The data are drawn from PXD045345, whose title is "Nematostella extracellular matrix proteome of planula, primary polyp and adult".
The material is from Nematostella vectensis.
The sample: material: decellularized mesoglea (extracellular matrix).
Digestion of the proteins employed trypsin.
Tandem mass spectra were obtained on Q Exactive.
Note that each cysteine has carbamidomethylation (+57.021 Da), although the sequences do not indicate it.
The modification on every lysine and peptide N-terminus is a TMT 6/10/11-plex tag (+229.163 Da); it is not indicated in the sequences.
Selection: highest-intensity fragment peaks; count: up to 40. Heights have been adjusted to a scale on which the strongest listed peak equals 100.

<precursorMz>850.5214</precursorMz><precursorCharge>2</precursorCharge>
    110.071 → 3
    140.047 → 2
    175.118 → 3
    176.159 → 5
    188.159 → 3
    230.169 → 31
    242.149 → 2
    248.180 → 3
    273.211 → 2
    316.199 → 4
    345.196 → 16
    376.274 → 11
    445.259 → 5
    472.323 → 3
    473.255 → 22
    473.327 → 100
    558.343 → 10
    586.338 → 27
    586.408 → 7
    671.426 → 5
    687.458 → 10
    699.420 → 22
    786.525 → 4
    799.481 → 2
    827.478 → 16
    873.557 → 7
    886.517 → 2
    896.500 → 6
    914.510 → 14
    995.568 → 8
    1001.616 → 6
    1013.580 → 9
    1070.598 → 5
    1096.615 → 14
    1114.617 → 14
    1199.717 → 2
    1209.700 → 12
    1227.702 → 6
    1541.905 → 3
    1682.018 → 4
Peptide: DQLIQSVTIPK
Confidence: 99%
Lower-ranked matches: n/a
Chemical formula: C71[13C]8H136N16[15N]2O22 | Calculated monoisotopic mass: 1699.0286 Da | Precursor mass error: -0.2 ppm | Backbone bonds with an ion: 10 of 10 | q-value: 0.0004 | From protein: Tudor domain-containing protein (NEMVEDRAFT_v1g245679, A7SJJ0) | Species: Nematostella vectensis | Precursor neutral mass: 1699.028 Da
Peak identities: y1 (376.274); y2 (473.327); y3 (586.408); y4 (687.458); y5 (786.525); y6 (873.557); y7 (1001.616); b1 (345.196); b2 (473.255); b3 (586.338); b4 (699.420); b5 (827.478); b6 (914.510); b7 (1013.580); b8 (1114.617); b9 (1227.702); b6-H2O (896.500); b7-H2O (995.568); b8-H2O (1096.615); b9-H2O (1209.700); a2 (445.259); a3 (558.343); a4 (671.426); a5 (799.481); a6 (886.517); a9 (1199.717); internal QL (242.149); cleaved tag (230.169)